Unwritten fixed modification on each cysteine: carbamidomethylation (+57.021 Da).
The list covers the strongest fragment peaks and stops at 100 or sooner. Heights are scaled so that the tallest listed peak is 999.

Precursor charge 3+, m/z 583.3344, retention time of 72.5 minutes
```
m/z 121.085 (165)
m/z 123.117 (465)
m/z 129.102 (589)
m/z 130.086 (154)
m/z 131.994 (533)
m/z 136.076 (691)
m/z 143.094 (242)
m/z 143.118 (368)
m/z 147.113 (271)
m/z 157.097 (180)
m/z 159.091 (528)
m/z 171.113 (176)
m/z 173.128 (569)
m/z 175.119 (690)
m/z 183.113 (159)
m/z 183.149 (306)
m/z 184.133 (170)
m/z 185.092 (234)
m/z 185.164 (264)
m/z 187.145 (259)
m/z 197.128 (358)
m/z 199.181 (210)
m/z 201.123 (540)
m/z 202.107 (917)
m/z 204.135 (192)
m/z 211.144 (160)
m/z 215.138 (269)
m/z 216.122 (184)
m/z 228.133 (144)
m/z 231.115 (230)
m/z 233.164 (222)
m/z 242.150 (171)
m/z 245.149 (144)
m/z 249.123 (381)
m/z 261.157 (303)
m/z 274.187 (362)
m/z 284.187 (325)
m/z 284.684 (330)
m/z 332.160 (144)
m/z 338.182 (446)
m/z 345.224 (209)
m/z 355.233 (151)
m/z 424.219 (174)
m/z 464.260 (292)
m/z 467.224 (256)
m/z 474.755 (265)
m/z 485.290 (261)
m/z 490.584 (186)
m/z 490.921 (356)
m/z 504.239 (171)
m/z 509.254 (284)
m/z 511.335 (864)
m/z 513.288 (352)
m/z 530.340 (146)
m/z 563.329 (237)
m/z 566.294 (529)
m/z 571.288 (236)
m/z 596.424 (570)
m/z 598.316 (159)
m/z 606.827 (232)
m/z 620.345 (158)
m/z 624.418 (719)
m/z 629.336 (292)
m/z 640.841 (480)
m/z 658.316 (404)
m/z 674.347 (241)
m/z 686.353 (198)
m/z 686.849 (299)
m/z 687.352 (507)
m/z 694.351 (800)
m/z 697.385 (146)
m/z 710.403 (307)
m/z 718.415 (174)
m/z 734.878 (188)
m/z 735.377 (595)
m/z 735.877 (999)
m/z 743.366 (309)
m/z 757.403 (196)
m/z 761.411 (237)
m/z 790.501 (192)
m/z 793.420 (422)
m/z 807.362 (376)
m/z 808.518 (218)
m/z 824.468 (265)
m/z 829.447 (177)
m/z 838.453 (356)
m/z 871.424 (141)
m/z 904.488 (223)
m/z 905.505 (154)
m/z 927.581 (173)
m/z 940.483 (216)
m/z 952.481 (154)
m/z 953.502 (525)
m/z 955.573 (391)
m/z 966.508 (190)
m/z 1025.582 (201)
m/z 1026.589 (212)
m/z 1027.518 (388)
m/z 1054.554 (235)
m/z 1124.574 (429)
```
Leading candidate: RLLQIPSFVQVEYR (prob. 99%)
Chemical formula: C81H130N22O21
Calculated monoisotopic mass: 1746.9781 Da
Bond coverage: 10 of 13
Protein match: Novel cap binding protein nCBP (nCBP, D8LBW9)
Taxon: Ectocarpus siliculosus
Measured neutral mass: 1746.981 Da
Residues the ladder does not order: R1-Q4
Fragment matches:
175.119,y1 +R
338.182,y2 +Y
467.224,y3 +E
566.294,y4 +V
694.351,y5 +Q
793.420,y6 +V
940.483,y7 +F
1027.518,y8 +S
1124.574,y9 +P
511.335,b4
624.418,b5 +I
955.573,b8 +PSF
596.424,a5
927.581,a8
332.160,int PSF
355.233,int LLQ
136.076,imm Y

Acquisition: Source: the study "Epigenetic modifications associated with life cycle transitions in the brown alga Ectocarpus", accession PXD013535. The sample originates from Ectocarpus siliculosus. Sample conditions: strain: Ec32; material: histones from isolated nuclei; extract: acid-extracted histones, SDS-PAGE gel band, protease digest. For digestion, trypsin was used. Recorded with HCD fragmentation (instrument: Q Exactive HF-X).